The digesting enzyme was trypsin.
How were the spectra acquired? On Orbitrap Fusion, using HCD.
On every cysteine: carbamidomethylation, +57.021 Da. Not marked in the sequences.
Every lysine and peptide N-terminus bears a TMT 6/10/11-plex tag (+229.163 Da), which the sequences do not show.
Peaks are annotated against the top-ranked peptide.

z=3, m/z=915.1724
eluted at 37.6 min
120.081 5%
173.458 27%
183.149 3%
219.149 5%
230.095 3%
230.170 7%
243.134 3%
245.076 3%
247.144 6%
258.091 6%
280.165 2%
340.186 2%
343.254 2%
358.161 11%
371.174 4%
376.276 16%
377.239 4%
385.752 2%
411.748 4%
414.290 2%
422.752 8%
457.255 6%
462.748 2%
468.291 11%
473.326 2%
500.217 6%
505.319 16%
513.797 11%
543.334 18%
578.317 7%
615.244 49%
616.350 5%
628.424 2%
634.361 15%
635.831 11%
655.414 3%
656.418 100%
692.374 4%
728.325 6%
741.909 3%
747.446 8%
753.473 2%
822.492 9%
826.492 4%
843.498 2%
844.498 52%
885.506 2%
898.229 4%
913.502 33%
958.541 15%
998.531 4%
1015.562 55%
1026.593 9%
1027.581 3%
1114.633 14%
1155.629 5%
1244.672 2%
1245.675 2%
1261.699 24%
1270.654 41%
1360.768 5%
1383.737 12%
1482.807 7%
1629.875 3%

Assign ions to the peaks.
376.28  y1 +K
505.32  y2 +E
634.36  y3 +E
747.45  y4 +L
844.50  y5 +P
422.75  y5++
958.54  y6 +N
1015.56  y7 +G
1114.63  y8 +V
1261.70  y9 +F
1360.77  y10 +V
343.25  b1 +L
414.29  b2 +A
543.33  b3 +E
656.42  b4 +L
753.47  b5 +P
913.50  b6 +C
1026.59  b7 +L
1155.63  b8 +E
1270.65  b9 +D
1383.74  b10 +L
1482.81  b11 +V
1629.88  b12 +F
616.35  y3-H2O
826.49  y5-H2O
998.53  y7-NH3
1244.67  y9-NH3
628.42  a4
885.51  a6
219.15  internal VF-CO
230.10  internal PC-CO
243.13  internal EL
245.08  internal ED
247.14  internal VF
258.09  internal PC
340.19  internal ELP
358.16  internal LED
371.17  internal LPC
500.22  internal ELPC
615.24  internal PCLED
728.33  internal PCLEDL
120.08  immonium F
230.17  intact tag
1245.68  y9-NH3 isotope

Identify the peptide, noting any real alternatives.
LAELPCLEDLVFVGNPLEEK, 0.99

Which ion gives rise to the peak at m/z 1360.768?
m/z 1360.768 is y10: the last 10 residues (VFVGNPLEEK), charge 1+.

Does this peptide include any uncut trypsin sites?
Count: 0.

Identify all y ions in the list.
y1, y2, y3, y4, y5, y6, y7, y8, y9 and y10.

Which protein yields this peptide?
Dynein axonemal light chain 1 (DNAL1, Q4LDG9), residues 136 to 155.